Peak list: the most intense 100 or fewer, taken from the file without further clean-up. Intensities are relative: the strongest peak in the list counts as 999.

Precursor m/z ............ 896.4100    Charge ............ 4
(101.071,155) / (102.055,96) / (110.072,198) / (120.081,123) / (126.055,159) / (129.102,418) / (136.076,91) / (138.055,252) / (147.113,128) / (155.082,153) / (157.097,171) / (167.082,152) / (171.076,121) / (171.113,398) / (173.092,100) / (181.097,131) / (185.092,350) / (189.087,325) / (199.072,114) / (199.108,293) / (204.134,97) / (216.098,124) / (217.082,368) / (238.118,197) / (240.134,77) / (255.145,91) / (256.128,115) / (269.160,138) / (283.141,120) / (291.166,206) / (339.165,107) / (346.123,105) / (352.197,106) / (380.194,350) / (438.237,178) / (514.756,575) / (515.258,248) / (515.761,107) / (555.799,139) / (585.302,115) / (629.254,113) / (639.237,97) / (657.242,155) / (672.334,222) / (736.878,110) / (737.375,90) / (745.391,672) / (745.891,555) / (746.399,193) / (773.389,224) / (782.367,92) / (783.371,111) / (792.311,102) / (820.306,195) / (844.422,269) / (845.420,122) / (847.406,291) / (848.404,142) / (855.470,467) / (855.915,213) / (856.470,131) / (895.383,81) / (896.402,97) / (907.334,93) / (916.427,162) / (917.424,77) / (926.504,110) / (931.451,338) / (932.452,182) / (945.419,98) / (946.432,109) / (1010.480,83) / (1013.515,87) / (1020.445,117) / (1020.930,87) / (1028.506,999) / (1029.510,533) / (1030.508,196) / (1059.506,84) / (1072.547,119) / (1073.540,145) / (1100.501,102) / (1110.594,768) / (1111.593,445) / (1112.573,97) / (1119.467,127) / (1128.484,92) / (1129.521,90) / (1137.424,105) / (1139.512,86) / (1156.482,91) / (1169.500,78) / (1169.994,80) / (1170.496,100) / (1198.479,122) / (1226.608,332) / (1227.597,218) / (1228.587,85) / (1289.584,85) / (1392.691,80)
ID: SEESSHYSTEKESEKTAESQTPTPSATSFFSGK as its M+1 isotope (strong)
Modifications: none; Molecular formula: C151H229N39O62; Matched intensity: 46%; Cleavages seen: 18 of 32; Protein match: Double-stranded RNA-specific adenosine deaminase (ADAR, P55265); Location: 581-613; Neutral mass: 3581.611 Da (M+1 peak); Stretches of unproven order: S1-E2, S4-H6, T9-E10, K11-E18, S19-T21, P22-T23
Marked peaks: imm Q at 101.07, imm E at 102.06, imm H at 110.07, imm F at 120.08, y1-H2O at 129.10, imm Y at 136.08, y1 at 147.11, a2 at 189.09, b2-H2O at 199.07, y2 at 204.13, b2 at 217.08, int PSA-H2O at 238.12, int PSA at 256.13, y3 at 291.17, b3 at 346.12, y4 at 438.24, y10++ at 514.76, y10++ iso1 at 515.26, y10++ iso2 at 515.76, y5 at 585.30, a6 at 629.25, b6-H2O at 639.24, b6 at 657.24, y6 at 672.33, y7 at 773.39, a7 at 792.31, b7 at 820.31, y8 at 844.42, y8 iso1 at 845.42, b8 at 907.33, y9 at 931.45, y9 iso1 at 932.45, y10-H2O at 1010.48, b18++ at 1020.45, y10 at 1028.51, y10 iso1 at 1029.51, y10 iso2 at 1030.51, b20-NH3++ at 1119.47, b10 at 1137.42, b21-H2O++ at 1169.50, b21-H2O++ iso1 at 1169.99, b21-H2O++ iso2 at 1170.50, y12 at 1226.61

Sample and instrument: Biological source: Homo sapiens. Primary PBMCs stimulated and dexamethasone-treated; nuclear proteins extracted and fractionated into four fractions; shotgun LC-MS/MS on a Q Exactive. Sample conditions: material: peripheral blood mononuclear cells; treatment: inflammatory stimulation plus dexamethasone; extract: nuclear proteins; method: Q Exactive LC-MS/MS. Protease used: trypsin. MS2 fragmentation method: HCD.